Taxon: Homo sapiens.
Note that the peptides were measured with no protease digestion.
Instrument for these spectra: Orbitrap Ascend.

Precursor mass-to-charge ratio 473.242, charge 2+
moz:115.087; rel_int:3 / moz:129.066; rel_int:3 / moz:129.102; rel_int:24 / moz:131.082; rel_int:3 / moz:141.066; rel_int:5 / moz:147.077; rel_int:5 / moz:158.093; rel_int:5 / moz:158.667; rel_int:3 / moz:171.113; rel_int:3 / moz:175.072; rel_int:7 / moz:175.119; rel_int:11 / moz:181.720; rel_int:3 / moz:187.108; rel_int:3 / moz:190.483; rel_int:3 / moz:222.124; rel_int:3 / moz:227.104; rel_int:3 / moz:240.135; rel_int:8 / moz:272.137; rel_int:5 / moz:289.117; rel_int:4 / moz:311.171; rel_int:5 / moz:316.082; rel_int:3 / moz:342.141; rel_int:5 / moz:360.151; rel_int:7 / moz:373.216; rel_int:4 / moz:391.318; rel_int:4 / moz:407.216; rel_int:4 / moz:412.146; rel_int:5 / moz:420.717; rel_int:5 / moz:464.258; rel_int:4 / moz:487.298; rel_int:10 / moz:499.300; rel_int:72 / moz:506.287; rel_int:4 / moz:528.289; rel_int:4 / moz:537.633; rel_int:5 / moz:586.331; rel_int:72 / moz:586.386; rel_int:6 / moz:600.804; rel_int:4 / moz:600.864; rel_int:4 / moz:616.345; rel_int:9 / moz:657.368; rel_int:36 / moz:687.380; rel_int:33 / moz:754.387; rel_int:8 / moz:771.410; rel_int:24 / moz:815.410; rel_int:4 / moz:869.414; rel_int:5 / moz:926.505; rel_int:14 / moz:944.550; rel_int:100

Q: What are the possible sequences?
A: SSNASPINR, 99%

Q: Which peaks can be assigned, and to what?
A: 147.077 is a2, 158.093 is y1-NH3, 175.072 is b2, 175.119 is y1, 272.137 is y2-NH3, 289.117 is b3, 342.141 is b4-H2O, 360.151 is b4, 420.717 is y8-H2O(2+), 499.300 is y4, 586.331 is y5, 657.368 is y6, 754.387 is y7-NH3, 771.410 is y7

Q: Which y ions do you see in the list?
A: y1, y4, y5, y6 and y7.

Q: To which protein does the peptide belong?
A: SAFB-like transcription modulator (SLTM, Q9NWH9), residues 998 to 1006.

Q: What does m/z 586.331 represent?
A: The ion observed at m/z 586.331 is y5. It represents the last 5 residues (SPINR), charge 1+.

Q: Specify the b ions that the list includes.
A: b2, b3 and b4.